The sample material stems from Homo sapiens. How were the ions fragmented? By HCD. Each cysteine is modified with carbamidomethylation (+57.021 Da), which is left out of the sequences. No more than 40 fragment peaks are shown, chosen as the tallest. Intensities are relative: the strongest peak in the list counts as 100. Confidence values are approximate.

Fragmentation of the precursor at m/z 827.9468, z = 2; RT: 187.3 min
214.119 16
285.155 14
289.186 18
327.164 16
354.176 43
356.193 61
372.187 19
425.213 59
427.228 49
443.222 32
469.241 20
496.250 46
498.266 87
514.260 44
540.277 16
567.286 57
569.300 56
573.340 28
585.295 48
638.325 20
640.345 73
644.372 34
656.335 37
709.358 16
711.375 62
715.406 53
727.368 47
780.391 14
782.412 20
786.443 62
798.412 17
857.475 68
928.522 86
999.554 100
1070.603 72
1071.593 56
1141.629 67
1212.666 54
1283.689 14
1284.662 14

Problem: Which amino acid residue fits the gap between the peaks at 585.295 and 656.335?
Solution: That is a gap of 71.040, so it matches alanine (A) (residue mass 71.037).

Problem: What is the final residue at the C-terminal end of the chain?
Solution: Lysine (K)

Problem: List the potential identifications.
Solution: [+43.0058]-VSAAAAAAAAAAAAARQAK
Confidence in the match: highly likely, 85%
Close rivals: [+43.0058]-VASAAAAAAAAAAAARQAK, less likely, 5%
These differ by one swap of neighbours.

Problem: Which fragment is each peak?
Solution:
214.119,int. AAA
285.155,int. AAAA
354.176,b4-H2O
372.187,b4
425.213,b5-H2O
443.222,b5
496.250,b6-H2O
514.260,b6
567.286,b7-H2O
573.340,y5
585.295,b7
638.325,b8-H2O
644.372,y6
656.335,b8
709.358,b9-H2O
715.406,y7
727.368,b9
780.391,b10-H2O
786.443,y8
798.412,b10
857.475,y9
928.522,y10
999.554,y11
1070.603,y12
1141.629,y13
1212.666,y14
1283.689,y15

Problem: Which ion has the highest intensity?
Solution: m/z 999.554 is identified as y11, representing the last 11 residues (AAAAAAARQAK), charge 1+.

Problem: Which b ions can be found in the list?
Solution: b4, b5, b6, b7, b8, b9 and b10.

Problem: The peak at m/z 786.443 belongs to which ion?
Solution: The ion observed at m/z 786.443 is y8. It represents the last 8 residues (AAAARQAK), charge 1+.